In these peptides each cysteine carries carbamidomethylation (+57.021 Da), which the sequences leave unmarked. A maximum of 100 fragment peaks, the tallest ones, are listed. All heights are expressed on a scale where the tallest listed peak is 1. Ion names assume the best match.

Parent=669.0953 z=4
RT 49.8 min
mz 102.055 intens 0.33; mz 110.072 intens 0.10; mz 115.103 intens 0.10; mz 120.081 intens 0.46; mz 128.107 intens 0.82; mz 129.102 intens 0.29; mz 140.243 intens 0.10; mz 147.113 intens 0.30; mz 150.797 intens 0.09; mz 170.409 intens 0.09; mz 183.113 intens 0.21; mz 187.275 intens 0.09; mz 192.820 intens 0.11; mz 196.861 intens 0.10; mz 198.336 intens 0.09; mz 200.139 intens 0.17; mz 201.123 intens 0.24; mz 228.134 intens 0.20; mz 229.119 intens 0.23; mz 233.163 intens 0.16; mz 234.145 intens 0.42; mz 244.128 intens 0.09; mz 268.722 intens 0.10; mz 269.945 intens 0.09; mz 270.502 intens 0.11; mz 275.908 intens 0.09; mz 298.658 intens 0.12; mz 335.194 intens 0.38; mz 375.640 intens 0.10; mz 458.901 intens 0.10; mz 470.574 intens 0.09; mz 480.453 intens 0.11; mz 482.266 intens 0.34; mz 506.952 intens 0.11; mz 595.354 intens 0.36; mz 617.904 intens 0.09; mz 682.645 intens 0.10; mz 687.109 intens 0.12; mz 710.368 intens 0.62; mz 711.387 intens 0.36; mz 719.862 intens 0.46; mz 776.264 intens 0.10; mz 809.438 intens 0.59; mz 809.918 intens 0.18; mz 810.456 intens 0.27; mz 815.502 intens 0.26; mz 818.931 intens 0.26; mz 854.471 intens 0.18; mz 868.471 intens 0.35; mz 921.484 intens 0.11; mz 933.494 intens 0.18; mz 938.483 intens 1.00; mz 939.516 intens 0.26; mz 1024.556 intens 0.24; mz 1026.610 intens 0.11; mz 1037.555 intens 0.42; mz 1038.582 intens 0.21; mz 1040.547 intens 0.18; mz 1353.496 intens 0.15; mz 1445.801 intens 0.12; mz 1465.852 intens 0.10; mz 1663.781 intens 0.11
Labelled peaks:
imm. E	102.055
imm. H	110.072
imm. F	120.081
a(1)	128.107
y(1)-18	129.102
y(1)	147.113
internal-TV-18	183.113
internal-TV	201.123
internal-VE	229.119
y(2)	234.145
y(3)	335.194
y(4)	482.266
y(5)	595.354
y(6)	710.368
b(12)^2	719.862
y(7)	809.438
b(14)-18^2	809.918
y(8)	938.483
y(9)	1037.555
Best hit: (ac)-IHAREIFDSRGNPTVEVDLFTSK
Certainty: 0.90
Not ruled out: none
Modifications: acetylation on the N-terminus
Chemical formula: C118H185N33O38
Monoisotopic mass: 2672.3558 Da
Error: -1.4 ppm
Share of listed intensity explained: 55%
Bond coverage: 10 of 22
Protein match: Alpha-enolase (ENO1, P06733)
Position in protein: 6-28
Organism: Homo sapiens
Neutral mass: 2672.352 Da
Residues the ladder does not order: I1-N12, P13-T14

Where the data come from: Organism(s): Homo sapiens. Proteins were digested with trypsin. How were the ions fragmented? By HCD.